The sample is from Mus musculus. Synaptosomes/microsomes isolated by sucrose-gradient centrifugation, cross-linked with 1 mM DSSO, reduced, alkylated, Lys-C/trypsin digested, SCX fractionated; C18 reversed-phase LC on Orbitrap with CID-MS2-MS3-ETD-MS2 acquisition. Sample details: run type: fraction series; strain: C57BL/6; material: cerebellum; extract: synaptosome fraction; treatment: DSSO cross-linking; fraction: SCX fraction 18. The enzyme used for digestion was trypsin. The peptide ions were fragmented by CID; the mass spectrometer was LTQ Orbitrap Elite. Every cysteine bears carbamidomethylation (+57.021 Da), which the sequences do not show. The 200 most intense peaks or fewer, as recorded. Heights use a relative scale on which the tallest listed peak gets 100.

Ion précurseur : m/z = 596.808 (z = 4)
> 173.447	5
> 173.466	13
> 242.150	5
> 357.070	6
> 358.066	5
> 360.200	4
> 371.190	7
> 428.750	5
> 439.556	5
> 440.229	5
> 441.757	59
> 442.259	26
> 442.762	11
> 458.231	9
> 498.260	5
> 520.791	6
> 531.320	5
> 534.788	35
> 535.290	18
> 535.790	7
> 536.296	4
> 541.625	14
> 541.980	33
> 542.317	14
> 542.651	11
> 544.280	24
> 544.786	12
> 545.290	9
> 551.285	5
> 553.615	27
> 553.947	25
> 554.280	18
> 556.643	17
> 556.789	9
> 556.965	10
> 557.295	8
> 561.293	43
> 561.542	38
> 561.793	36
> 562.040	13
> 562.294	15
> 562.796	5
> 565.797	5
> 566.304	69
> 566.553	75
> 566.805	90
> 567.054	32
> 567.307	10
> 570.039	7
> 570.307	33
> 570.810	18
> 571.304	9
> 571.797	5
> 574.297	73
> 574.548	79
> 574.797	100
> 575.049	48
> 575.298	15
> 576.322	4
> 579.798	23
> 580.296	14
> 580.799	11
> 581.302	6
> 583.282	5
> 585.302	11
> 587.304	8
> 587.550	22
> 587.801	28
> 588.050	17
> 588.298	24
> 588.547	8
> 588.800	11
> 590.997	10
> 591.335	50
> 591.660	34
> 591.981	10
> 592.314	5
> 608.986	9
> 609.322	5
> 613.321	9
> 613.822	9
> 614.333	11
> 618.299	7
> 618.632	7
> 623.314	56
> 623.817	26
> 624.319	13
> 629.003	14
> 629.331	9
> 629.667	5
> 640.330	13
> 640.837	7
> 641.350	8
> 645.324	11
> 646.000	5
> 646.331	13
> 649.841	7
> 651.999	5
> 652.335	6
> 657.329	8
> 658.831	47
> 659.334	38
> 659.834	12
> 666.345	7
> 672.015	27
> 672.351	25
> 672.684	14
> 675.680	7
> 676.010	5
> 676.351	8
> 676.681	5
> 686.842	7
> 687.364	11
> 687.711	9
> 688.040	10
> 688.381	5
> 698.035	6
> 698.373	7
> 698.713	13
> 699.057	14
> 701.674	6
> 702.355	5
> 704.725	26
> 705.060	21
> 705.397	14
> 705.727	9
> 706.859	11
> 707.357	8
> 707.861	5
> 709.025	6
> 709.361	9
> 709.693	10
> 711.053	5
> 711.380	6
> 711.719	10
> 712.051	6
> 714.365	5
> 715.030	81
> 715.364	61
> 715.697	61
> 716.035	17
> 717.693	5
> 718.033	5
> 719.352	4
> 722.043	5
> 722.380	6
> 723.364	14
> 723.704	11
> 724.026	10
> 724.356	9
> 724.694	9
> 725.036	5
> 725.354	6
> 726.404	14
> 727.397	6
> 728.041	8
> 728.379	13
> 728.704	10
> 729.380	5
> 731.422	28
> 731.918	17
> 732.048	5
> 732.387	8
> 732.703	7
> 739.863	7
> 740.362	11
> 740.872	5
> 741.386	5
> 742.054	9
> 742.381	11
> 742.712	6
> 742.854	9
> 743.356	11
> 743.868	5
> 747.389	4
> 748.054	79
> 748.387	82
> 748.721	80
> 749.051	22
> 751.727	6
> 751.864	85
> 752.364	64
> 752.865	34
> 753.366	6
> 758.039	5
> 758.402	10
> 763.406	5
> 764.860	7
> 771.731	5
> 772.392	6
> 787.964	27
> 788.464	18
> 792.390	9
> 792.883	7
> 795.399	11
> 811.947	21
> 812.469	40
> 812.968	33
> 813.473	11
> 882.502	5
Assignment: AAVEELLRGEASAERLEEAANR (prob. 0.90)
Elemental formula: C98H166N32O37 | Calculated mass: 2383.2092 Da | Backbone bonds with an ion: 15 of 21 | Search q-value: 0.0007 | Order taken from the database: G9-E10, E14-E17, A20-R22
Annotated peaks: 360.200 = y3+, 544.280 = y9++, 579.798 = y10++, 623.314 = y11++, 658.831 = y12++, 439.556 = y12+++, 751.864 = y14++, 553.615 = y15+++, 629.003 = y17+++, 672.015 = y18+++, 715.030 = y19+++, 748.054 = y20+++, 561.293 = y20++++, 771.731 = y21+++, 242.150 = b3+, 371.190 = b4+, 613.321 = b6+, 726.404 = b7+, 882.502 = b8+, 441.757 = b8++, 534.788 = b10++, 570.307 = b11++, 608.986 = b17+++, 651.999 = b18+++, 675.680 = b19+++, 742.854 = y14-H2O++, 743.356 = y14-NH3++, 640.330 = b13-H2O++, 442.259 = b8++ iso1, 442.762 = b8++ iso2, 535.290 = b10++ iso1, 535.790 = b10++ iso2, 536.296 = b10++ iso3, 544.786 = y9++ iso1, 545.290 = y9++ iso2, 553.947 = y15+++ iso1, 554.280 = y15+++ iso2, 561.542 = y20++++ iso1, 561.793 = y20++++ iso2, 562.040 = y20++++ iso3, 570.810 = b11++ iso1, 580.296 = y10++ iso1, 580.799 = y10++ iso2, 581.302 = y10++ iso3, 609.322 = b17+++ iso1, 623.817 = y11++ iso1, 624.319 = y11++ iso2, 640.837 = b13-H2O++ iso1, 652.335 = b18+++ iso1, 659.334 = y12++ iso1, 659.834 = y12++ iso2, 672.351 = y18+++ iso1, 672.684 = y18+++ iso2, 676.010 = b19+++ iso1, 715.364 = y19+++ iso1, 715.697 = y19+++ iso2, 716.035 = y19+++ iso3, 748.387 = y20+++ iso1, 748.721 = y20+++ iso2, 749.051 = y20+++ iso3, 752.364 = y14++ iso1, 752.865 = y14++ iso2, 753.366 = y14++ iso3